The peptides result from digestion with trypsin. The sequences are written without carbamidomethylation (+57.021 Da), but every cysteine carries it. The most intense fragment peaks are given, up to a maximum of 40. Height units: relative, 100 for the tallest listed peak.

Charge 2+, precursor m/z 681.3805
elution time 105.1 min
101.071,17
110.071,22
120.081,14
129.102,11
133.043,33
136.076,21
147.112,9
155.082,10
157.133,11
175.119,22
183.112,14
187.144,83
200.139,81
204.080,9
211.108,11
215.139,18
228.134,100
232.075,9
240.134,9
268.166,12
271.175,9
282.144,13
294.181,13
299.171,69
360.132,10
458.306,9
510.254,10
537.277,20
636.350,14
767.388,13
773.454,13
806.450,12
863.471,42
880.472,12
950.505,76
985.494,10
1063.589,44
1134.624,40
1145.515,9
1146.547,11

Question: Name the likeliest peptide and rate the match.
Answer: {"NLALSGGLVFSQR": "very high, 99%"}

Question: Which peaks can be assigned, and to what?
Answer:
228.134,b2
200.139,a2
950.505,y9
299.171,b3
1063.589,y10
863.471,y8
1134.624,y11
175.119,y1
537.277,y4
101.071,imm Q
120.081,imm F
636.350,y5
282.144,b3-NH3
806.450,y7
211.108,b2-NH3
271.175,a3